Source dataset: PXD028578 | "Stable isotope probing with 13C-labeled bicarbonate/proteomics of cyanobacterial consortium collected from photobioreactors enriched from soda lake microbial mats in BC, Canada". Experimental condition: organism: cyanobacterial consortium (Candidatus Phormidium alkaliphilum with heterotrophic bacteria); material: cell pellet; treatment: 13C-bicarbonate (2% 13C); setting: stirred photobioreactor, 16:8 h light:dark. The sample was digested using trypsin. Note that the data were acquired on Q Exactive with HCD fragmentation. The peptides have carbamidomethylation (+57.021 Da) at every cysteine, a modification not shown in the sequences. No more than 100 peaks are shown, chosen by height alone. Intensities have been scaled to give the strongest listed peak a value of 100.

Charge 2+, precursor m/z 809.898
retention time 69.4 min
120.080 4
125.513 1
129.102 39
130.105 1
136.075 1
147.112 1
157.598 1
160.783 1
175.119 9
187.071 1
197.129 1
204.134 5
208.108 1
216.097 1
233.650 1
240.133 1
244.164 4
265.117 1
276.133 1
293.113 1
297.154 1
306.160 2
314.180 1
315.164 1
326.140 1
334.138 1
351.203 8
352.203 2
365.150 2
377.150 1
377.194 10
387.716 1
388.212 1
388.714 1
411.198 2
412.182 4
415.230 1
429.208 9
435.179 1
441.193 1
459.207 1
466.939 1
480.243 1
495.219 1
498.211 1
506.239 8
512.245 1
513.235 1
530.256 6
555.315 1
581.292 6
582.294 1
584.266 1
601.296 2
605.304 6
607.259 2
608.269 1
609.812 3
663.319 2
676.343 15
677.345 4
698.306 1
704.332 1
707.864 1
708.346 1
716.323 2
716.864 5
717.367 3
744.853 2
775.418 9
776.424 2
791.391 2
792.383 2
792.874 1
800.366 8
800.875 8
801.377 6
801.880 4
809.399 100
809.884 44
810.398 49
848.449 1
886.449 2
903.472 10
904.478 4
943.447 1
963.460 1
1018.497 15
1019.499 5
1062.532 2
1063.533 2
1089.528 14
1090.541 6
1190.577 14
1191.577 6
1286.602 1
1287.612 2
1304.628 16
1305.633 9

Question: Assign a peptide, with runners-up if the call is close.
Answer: {"GEKNTADQVAVEAMR": 0.99}

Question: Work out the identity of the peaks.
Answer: 175.119: y1 +R, 306.160: y2 +M, 377.194: y3 +A, 506.239: y4 +E, 605.304: y5 +V, 676.343: y6 +A, 775.418: y7 +V, 388.212: y7^2, 903.472: y8 +Q, 1018.497: y9 +D, 1089.528: y10 +A, 1190.577: y11 +T, 1304.628: y12 +N, 716.864: y13^2 +K, 187.071: b2 +GE, 315.164: b3 +K, 429.208: b4 +N, 530.256: b5 +T, 601.296: b6 +A, 716.323: b7 +D, 943.447: b9 +QV, 886.449: y8-NH3, 1286.602: y12-H2O, 1287.612: y12-NH3, 707.864: y13-H2O^2, 708.346: y13-NH3^2, 297.154: b3-H2O, 411.198: b4-H2O, 412.182: b4-NH3, 512.245: b5-H2O, 513.235: b5-NH3, 584.266: b6-NH3, 698.306: b7-H2O, 216.097: int NT, 415.230: int KNTA, 677.345: y6 M+1, 717.367: y13^2 M+1, 776.424: y7 M+1, 904.478: y8 M+1, 1019.499: y9 M+1, 1191.577: y11 M+1, 1305.633: y12 M+1

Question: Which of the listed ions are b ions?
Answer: b2, b3, b4, b5, b6, b7 and b9.